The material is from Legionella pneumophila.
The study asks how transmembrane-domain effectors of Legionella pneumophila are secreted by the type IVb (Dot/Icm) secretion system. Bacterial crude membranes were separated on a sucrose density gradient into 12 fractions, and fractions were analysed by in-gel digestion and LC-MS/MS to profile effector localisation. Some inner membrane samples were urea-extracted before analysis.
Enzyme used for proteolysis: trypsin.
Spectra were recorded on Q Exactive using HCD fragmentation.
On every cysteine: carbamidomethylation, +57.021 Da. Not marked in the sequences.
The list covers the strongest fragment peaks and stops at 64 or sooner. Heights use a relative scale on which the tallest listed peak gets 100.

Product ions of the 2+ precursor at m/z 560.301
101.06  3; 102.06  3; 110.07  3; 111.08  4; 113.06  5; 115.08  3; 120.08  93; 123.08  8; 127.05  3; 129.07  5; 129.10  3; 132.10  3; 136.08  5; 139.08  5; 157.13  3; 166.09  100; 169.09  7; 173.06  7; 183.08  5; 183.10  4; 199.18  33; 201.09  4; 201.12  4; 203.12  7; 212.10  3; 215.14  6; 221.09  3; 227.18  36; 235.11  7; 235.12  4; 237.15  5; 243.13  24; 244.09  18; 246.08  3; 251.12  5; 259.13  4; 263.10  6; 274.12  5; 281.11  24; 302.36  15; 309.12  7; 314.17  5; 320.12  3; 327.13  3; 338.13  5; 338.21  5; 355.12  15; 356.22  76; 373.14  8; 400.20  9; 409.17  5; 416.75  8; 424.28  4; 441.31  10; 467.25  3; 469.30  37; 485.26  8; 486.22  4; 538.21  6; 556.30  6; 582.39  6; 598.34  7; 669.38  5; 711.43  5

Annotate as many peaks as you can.
E immonium	102.06
F immonium	120.08
internal AG	129.07
y1+	166.09
internal GD	173.06
internal EA-H2O	183.08
a2+	199.18
internal EA	201.09
internal IE-CO	215.14
b2+	227.18
internal IE	243.13
internal AGD	244.09
y2-H2O+	263.10
y2+	281.11
internal IEA	314.17
y3-H2O+	320.12
y3+	338.13
b3-H2O+	338.21
b3+	356.22
internal EAGD	373.14
y4+	409.17
a4+	441.31
b4+	469.30
internal ELIE	485.26
y5+	538.21
b5+	582.39
b6+	711.43

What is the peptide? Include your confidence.
- IIELIEAGDF 0.99

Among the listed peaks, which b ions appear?
b2, b3, b4, b5 and b6.

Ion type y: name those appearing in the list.
y1, y2, y3, y4 and y5.

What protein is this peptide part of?
DNA-binding protein (C3928_07785, A0A2S6EZP5), residues 46 to 55; the same sequence is also encoded elsewhere (other genes: 4).